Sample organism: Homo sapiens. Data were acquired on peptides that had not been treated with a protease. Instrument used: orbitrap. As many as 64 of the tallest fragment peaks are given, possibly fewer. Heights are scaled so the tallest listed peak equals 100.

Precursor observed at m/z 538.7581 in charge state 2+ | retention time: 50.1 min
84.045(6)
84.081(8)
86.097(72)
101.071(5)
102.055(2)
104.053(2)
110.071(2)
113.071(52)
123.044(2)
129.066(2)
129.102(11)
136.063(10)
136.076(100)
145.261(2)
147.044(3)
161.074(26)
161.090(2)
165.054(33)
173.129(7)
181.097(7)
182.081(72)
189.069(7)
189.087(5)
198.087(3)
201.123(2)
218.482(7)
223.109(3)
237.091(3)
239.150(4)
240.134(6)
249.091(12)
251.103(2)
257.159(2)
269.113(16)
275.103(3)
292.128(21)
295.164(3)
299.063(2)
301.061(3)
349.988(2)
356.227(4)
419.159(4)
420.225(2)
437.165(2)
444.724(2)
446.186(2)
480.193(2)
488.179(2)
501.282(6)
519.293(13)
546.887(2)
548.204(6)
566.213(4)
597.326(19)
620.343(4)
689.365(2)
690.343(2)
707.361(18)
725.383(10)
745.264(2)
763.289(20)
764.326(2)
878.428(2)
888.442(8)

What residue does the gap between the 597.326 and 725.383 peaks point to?
Observed difference: 128.057. Matching residue: glutamine (Q). Residue mass: 128.059.

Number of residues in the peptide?
It contains 9 residues.

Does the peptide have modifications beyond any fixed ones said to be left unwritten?
None.

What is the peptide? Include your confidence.
GMYQKVTSY (prob. 0.99)

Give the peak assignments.
84.05 (imm. Q-NH3); 84.08 (imm. K-NH3); 101.07 (imm. Q); 104.05 (imm. M); 136.08 (imm. Y); 161.07 (a_2); 173.13 (int. VT-CO); 182.08 (y_1); 189.07 (b_2); 189.09 (int. TS); 201.12 (int. VT); 251.10 (y_2-H2O); 257.16 (int. QK); 269.11 (y_2); 292.13 (int. YQ); 356.23 (int. QKV); 420.23 (int. YQK); 444.72 (y_7²⁺); 480.19 (b_4); 519.29 (int. YQKV); 597.33 (y_5); 707.36 (b_6); 725.38 (y_6); 888.44 (y_7)

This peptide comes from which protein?
Thiamine transporter 1 (SLC19A2, O60779), residues 152 to 160.

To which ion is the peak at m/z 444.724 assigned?
What appears at m/z 444.724 is y_7²⁺, namely the last 7 residues (YQKVTSY), charge 2+.

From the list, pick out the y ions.
y1, y2, y5, y6 and y7.